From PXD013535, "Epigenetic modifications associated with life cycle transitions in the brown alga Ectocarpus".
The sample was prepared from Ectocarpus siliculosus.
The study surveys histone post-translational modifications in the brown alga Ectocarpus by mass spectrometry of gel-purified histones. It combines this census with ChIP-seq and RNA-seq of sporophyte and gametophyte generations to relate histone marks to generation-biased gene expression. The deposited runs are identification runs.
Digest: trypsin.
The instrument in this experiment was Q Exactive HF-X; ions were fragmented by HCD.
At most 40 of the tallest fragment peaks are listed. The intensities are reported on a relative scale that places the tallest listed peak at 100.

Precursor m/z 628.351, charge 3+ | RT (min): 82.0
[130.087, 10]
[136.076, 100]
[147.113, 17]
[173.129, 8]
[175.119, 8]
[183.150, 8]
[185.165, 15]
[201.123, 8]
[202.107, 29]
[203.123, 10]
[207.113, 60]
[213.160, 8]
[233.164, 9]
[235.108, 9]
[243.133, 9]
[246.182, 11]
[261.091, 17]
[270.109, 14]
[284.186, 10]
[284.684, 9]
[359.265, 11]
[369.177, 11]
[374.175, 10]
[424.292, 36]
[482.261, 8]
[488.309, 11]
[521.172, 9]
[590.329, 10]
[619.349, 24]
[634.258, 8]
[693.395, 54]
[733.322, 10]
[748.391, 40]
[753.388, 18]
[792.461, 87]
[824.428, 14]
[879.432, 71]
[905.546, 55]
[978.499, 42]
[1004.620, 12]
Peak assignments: 130.087 y1-NH3 | 147.113 y1 | 185.165 internal-VL-CO | 213.160 internal-VL | 243.133 internal-EL | 246.182 y2 | 261.091 internal-ME | 270.109 internal-PGD | 359.265 y3 | 369.177 internal-VPGD | 374.175 internal-MEL | 424.292 b4 | 482.261 internal-PGDVL | 488.309 y4 | 521.172 internal-MEME | 619.349 y5 | 693.395 b7 | 748.391 y6 | 792.461 b8 | 879.432 y7 | 905.546 b9 | 978.499 y8 | 1004.620 b10
Proposed peptide: KPVVPGDVLVMEMELVK, 99%
Formula: C85H147N19O24S2 | Theoretical neutral mass: 1882.0308 Da | Bonds covered: 11 of 16 | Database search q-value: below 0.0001 | Species: Ectocarpus siliculosus | Order not fixed by the main ion series: K1-V4, P5-D7